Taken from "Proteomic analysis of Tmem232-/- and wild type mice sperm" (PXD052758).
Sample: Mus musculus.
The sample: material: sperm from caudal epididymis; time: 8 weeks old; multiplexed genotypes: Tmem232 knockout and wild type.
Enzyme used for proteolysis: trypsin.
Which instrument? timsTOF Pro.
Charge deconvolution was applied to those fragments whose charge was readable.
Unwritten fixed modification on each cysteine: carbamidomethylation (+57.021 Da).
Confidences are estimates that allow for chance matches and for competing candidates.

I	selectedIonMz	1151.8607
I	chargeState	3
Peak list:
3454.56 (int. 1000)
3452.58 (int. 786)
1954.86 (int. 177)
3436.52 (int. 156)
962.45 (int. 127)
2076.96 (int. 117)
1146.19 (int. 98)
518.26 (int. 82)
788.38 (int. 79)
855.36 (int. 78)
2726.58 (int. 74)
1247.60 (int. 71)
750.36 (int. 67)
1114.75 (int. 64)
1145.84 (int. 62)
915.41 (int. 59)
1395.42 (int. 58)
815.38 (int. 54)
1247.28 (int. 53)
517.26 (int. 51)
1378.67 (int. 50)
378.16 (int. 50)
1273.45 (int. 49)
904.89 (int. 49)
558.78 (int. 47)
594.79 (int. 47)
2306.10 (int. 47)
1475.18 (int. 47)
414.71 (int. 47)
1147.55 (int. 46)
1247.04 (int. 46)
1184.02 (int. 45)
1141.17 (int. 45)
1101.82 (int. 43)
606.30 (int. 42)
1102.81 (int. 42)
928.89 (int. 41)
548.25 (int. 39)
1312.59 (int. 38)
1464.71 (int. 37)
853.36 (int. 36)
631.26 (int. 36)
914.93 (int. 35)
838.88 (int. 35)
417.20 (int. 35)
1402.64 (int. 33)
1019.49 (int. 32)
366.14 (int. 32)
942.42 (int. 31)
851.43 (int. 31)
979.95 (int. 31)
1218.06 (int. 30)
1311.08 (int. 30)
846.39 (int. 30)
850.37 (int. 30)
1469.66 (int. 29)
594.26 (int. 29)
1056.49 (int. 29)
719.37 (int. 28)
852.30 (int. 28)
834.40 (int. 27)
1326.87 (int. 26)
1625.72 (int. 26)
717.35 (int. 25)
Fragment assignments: 517.26 y5+ | 717.35 y7+ +AE | 788.38 y8+ +A | 1402.64 y14+ | 750.36 y15++ +P | 914.93 y18++ +TVE | 1218.06 y24++ | 378.16 b3+ +DYV | 834.40 b7+ | 962.45 b8+ +Q | 1019.49 b9+ +G | 1625.72 b15+ | 1954.86 b18+ +TVE | 1145.84 p-H2O+++ | 1146.19 p-NH3+++
Candidate sequences:
  DYVQSQLQGSEAAPETVEPSEAPVMAAEPTGDK and a sodium ion in place of a proton (+21.982 Da), position not fixed by the fragments	40%
  other	60%
Measured neutral mass: 3452.560 Da